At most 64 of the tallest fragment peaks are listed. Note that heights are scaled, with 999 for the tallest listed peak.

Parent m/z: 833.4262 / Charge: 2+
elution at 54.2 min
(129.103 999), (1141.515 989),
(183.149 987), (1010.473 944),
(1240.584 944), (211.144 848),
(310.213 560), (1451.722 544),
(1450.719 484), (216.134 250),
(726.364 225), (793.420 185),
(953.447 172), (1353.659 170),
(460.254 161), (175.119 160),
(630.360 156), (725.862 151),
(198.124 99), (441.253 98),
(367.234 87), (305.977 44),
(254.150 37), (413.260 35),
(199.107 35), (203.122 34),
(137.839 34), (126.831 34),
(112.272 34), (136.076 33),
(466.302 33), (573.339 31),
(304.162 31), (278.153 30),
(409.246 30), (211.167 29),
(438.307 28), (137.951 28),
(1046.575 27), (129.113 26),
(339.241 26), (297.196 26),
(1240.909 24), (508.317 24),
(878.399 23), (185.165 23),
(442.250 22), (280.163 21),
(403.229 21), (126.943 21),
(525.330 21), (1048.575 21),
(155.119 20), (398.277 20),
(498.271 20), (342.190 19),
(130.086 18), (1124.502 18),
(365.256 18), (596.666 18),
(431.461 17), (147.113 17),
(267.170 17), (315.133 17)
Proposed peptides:
#1 SKPIVMGC[Carbamidomethyl]YGIGVER (prob. 98%)
Modified residues: carbamidomethylation on C8; Calculated mass: 1664.8378 Da; Protein's organism: Clostridioides difficile; Measured neutral mass: 1664.838 Da; Order taken from the database: S1-K2
Peak labels: {"129.113": "immonium R", "136.076": "immonium Y", "175.119": "y1", "183.149": "PI-28 internal", "198.124": "b2-18", "199.107": "b2-17", "211.144": "PI internal", "216.134": "b2", "304.162": "y2", "310.213": "PIV internal", "339.241": "KPI internal", "403.229": "y3", "409.246": "b4-17", "438.307": "KPIV internal", "441.253": "PIVM internal", "460.254": "y4", "498.271": "PIVMG internal", "508.317": "b5-17", "573.339": "y5", "630.360": "y6", "725.862": "y13^2", "726.364": "y13^2 13C", "793.420": "y7", "953.447": "y8", "1010.473": "y9", "1141.515": "y10", "1240.584": "y11", "1353.659": "y12", "1450.719": "y13", "1451.722": "y13 13C"}

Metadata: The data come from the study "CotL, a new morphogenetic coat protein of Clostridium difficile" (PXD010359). The biological source of the sample is Clostridioides difficile 630. Sample details: strain: 630; material: spores; extract: total spore proteins, urea 8 M. Protease for the digest: trypsin. MS instrument: Q Exactive HF | fragmentation: HCD.